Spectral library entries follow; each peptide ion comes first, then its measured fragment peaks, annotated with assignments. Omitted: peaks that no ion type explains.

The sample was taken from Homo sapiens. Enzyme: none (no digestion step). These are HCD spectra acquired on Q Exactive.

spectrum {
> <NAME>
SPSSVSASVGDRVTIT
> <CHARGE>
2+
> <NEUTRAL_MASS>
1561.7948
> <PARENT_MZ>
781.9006
#m/z, norm. int., Ion
1105.585, 999, y11
947.514, 511, y9
185.092, 389, b2
440.213, 349, b5-H2O
1018.552, 348, y10
761.414, 346, y7
341.145, 332, b4-H2O
157.098, 311, a2
860.484, 210, y8
272.124, 200, b3
430.231, 185, a5
1291.686, 176, y13
254.114, 172, b3-H2O
458.224, 170, b5
359.155, 161, b4
589.365, 101, y5
598.289, 86, b7-H2O
215.139, 80, y2-H2O
545.251, 70, b6
527.245, 65, b6-H2O
656.832, 52, b14-H2O 2+
371.194, 47, internal-PSSV
665.834, 47, b14 2+
704.394, 44, y6
1229.620, 44, b13
738.382, 44, y15 2+
167.081, 40, b2-H2O
}
Match probability: 90%